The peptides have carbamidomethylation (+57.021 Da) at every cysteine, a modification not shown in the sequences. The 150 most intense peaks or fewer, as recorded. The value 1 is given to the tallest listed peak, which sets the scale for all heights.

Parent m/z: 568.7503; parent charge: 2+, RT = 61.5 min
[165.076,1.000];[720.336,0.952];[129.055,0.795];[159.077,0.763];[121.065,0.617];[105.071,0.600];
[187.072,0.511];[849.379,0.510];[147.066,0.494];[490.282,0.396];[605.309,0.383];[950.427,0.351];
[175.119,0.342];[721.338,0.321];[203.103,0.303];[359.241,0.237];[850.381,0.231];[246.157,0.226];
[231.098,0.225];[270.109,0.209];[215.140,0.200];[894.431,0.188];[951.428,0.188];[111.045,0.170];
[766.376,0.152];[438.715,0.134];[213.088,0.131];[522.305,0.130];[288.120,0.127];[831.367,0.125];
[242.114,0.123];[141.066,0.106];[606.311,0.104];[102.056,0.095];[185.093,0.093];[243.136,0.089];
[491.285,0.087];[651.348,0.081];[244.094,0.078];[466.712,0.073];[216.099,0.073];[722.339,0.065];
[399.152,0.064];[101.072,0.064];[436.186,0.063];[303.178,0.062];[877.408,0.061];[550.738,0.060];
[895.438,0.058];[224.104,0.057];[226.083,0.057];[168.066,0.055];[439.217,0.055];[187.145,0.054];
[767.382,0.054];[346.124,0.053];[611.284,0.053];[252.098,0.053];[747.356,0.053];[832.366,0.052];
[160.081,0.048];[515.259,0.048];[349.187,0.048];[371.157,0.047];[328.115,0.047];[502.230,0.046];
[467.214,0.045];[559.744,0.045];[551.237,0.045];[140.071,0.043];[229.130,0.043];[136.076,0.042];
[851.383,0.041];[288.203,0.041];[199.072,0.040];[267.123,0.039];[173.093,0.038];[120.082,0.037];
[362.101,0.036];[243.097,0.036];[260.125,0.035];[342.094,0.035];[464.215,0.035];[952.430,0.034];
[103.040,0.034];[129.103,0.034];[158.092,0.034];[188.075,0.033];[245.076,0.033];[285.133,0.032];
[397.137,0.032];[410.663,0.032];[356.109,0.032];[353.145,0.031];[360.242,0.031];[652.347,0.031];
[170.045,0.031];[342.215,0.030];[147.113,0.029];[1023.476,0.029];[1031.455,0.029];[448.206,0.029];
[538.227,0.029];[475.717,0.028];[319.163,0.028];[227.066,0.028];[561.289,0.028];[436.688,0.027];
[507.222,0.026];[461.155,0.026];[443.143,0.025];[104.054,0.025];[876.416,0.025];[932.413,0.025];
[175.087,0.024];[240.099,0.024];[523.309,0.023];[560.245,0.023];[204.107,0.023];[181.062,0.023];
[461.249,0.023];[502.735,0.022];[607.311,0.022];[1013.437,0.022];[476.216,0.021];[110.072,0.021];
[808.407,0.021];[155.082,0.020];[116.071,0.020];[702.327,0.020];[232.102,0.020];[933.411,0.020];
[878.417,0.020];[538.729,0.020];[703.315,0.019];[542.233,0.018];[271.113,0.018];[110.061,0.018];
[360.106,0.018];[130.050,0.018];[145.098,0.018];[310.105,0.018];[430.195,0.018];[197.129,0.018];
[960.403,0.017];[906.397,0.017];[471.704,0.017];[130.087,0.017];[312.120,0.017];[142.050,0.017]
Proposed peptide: DATEDDMLAR
Estimated probability: 0.99
Modified residues: none | Theoretical neutral mass: 1135.4816 Da | Error: +4.0 ppm | Bonds covered: 8 of 9 | Protein match: Bile salt export pump (ABCB11, O95342) | Measured neutral mass: 1135.486 Da | Residues the ladder does not order: D1-A2
Labelled peaks:
m/z 175.119: y1
m/z 246.157: y2
m/z 359.241: y3
m/z 490.282: y4
m/z 605.309: y5
m/z 720.336: y6
m/z 849.379: y7
m/z 950.427: y8
m/z 475.717: y8 2+
m/z 187.072: b2
m/z 288.120: b3
m/z 158.092: y1-NH3
m/z 229.130: y2-NH3
m/z 342.215: y3-NH3
m/z 702.327: y6-H2O
m/z 703.315: y6-NH3
m/z 831.367: y7-H2O
m/z 932.413: y8-H2O
m/z 466.712: y8-H2O 2+
m/z 502.230: y9-H2O 2+
m/z 270.109: b3-H2O
m/z 399.152: b4-H2O
m/z 159.077: a2
m/z 260.125: a3
m/z 559.744: precursor-H2O 2+
m/z 145.098: internal-AT-CO
m/z 155.082: internal-AT-H2O
m/z 173.093: internal-AT
m/z 203.103: internal-TE-CO
m/z 213.088: internal-TE-H2O
m/z 227.066: internal-ED-H2O
m/z 231.098: internal-TE
m/z 245.076: internal-ED
m/z 328.115: internal-TED-H2O
m/z 342.094: internal-EDD-H2O
m/z 346.124: internal-TED
m/z 360.106: internal-EDD
m/z 362.101: internal-DDM
m/z 461.155: internal-TEDD
m/z 102.056: Imm-E
m/z 104.054: Imm-M
m/z 160.081: a2 isotope
m/z 188.075: b2 isotope
m/z 204.107: internal-TE-CO isotope
m/z 232.102: internal-TE isotope
m/z 271.113: b3-H2O isotope
m/z 360.242: y3 isotope
m/z 467.214: y8-H2O 2+ isotope
m/z 476.216: y8 2+ isotope
m/z 491.285: y4 isotope
m/z 502.735: y9-H2O 2+ isotope
m/z 560.245: precursor-H2O 2+ isotope
m/z 606.311: y5 isotope
m/z 607.311: y5 2nd isotope
m/z 721.338: y6 isotope
m/z 722.339: y6 2nd isotope
m/z 832.366: y7-H2O isotope
m/z 850.381: y7 isotope
m/z 851.383: y7 2nd isotope
m/z 933.411: y8-H2O isotope
m/z 951.428: y8 isotope
m/z 952.430: y8 2nd isotope

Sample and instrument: The sample material stems from Homo sapiens. Experimental condition: method: Q Exactive, LC-MS/MS. Digest: trypsin. Fragmentation method: HCD.